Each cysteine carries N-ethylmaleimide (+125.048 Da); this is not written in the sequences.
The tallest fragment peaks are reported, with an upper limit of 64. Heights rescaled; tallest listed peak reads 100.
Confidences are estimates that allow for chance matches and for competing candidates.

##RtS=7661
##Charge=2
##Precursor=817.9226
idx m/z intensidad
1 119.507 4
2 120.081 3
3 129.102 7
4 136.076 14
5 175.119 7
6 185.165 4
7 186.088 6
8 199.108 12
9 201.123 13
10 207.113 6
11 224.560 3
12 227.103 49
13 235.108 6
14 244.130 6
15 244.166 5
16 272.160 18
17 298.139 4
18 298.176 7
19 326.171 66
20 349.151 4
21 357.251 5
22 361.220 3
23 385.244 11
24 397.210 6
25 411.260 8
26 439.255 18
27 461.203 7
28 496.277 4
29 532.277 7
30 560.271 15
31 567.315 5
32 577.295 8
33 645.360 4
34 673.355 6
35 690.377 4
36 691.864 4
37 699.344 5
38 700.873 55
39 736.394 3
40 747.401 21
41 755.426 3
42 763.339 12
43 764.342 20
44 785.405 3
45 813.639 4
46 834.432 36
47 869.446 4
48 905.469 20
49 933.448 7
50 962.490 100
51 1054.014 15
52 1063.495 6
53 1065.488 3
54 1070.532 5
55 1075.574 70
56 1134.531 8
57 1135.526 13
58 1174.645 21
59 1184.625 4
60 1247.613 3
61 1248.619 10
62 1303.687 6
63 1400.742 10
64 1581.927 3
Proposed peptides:
  YAPEVIGASGISESVR: high, 99%
Modifications: none; Formula: C71H115N19O25; Matched intensity: 74%; Taxon: Drosophila melanogaster
Fragment matches: 175.12 = y1; 361.22 = y3; 577.30 = y5; 690.38 = y6; 747.40 = y7; 834.43 = y8; 905.47 = y9; 962.49 = y10; 1075.57 = y11; 1174.65 = y12; 1303.69 = y13; 1400.74 = y14; 700.87 = y14++; 736.39 = y15++; 235.11 = b2; 461.20 = b4; 560.27 = b5; 673.36 = b6; 691.86 = y14-H2O++; 207.11 = a2; 532.28 = a5; 645.36 = a6; 199.11 = PE-CO internal; 201.12 = IS internal; 227.10 = PE internal; 298.14 = APE internal; 326.17 = PEV internal; 397.21 = APEV internal; 439.26 = PEVI internal; 496.28 = PEVIG internal; 567.32 = PEVIGA internal; 136.08 = imm Y

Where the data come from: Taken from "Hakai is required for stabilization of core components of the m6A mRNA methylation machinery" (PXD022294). Biological source: Drosophila melanogaster. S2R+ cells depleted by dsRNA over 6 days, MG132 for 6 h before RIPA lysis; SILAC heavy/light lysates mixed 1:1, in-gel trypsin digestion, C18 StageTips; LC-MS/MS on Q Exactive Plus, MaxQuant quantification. Recorded for this sample: strain: S2R+; material: cells; genotype: control knockdown (lacZ dsRNA). Protease for the digest: trypsin. Acquired on Q Exactive Plus with HCD.